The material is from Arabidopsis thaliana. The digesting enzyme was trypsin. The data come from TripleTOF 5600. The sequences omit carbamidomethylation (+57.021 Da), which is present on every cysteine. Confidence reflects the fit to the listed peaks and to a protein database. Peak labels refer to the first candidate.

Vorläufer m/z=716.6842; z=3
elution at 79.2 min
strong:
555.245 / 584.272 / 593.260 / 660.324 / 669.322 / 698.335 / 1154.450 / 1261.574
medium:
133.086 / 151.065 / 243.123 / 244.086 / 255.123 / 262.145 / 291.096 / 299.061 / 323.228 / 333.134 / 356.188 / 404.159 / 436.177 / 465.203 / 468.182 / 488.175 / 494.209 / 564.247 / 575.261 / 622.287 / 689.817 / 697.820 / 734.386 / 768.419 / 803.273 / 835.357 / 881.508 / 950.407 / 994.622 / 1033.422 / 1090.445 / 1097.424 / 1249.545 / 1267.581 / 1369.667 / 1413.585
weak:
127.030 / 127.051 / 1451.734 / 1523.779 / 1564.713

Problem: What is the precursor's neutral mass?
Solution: With 1.00728 as the proton mass, (m/z − 1.00728) × 3 = 2147.031 Da.

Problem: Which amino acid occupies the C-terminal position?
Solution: Lysine (K)

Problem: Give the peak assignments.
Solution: y(2) (262.145) | y(7) (835.357) | y(8) (950.407) | y(9) (1097.424) | y(10) (1154.450) | y(14) (1564.713) | b(3) (356.188) | b(7) (768.419) | b(8) (881.508) | y(9)-CH4SO (1033.422) | y(10)-CH4SO (1090.445) | y(11)-H2O (1249.545)

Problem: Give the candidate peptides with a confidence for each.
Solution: NLQDIIAILGM[Oxidation]DELSEDDK
Confidence: confident, 99%